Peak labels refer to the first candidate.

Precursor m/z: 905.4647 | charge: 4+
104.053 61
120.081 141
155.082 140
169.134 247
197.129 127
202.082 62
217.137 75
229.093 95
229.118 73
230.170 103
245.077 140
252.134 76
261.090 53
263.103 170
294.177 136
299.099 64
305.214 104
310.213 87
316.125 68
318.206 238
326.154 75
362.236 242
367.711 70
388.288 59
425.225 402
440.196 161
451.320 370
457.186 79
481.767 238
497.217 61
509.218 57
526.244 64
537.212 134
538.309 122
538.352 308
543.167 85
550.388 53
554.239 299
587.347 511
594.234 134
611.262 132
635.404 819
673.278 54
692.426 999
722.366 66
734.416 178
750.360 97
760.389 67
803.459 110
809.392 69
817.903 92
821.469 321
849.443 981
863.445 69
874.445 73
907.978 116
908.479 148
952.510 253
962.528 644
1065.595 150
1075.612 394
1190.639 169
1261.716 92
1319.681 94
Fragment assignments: {"imm M": 104.053, "imm F": 120.081, "int(GP)": 155.082, "int(PV-CO)": 169.134, "int(PV)": 197.129, "int(SN)": 202.082, "int(NN)": 229.093, "int(DL)": 229.118, "int(DE)": 245.077, "int(GPP)": 252.134, "int(ME)": 261.090, "int(FD)": 263.103, "whole tag": 305.214, "int(PVL)": 310.213, "int(SNN)": 316.125, "y3++": 318.206, "int(PPM)": 326.154, "b1": 362.236, "int(PPMN)": 440.196, "y1": 451.320, "int(PMNN)": 457.186, "y2": 538.352, "int(PPMNN)": 554.239, "b3": 587.347, "y3": 635.404, "y4": 692.426, "b4": 734.416, "y5-H2O": 803.459, "y5": 821.469, "b5": 849.443, "y14++": 907.978, "y14++ isotope": 908.479, "y6": 952.510, "b6": 962.528, "y7": 1065.595, "b7": 1075.612, "b8": 1190.639, "y9": 1261.716, "b9": 1319.681}
Plausible peptides:
1. [+304.2071]-GPQFDLIDESNNIGPPMNNPVLMEGPSK[+304.2071], 99%
Elemental formula: C146[13C]14H254N36[15N]4O50S2
Monoisotopic mass: 3617.8355 Da
Intensity explained: 78%
Cleavages seen: 17 of 27
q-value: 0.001
Protein match: Serglycin (Srgn, P13609)
Position in protein: 52-79
Organism: Mus musculus
Measured neutral mass: 3617.830 Da
Stretches of unproven order: P2-Q3, S10-G14, P15-N19, P20-V21

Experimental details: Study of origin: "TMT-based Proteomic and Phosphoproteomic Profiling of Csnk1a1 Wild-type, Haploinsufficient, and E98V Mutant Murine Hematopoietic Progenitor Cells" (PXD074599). The sample is from Mus musculus. The study profiles the proteome and phosphoproteome of murine hematopoietic progenitor cells carrying different Csnk1a1 genotypes: wild type, heterozygous floxed, Cre-excised haploinsufficient (modelling del(5q) MDS) and the E98V point mutant. All genotypes were multiplexed with TMTpro 16-plex labelling, and the pooled peptides were high-pH fractionated, with phosphopeptides enriched for the phosphoproteome. Conditions of this sample: material: hematopoietic progenitor cells; extract: total proteome; mixed genotypes: Csnk1a1 wild type, heterozygous floxed, haploinsufficient, E98V mutant; fraction: 28. The digesting enzyme was trypsin. MS/MS on Orbitrap Exploris 480, fragmentation by HCD.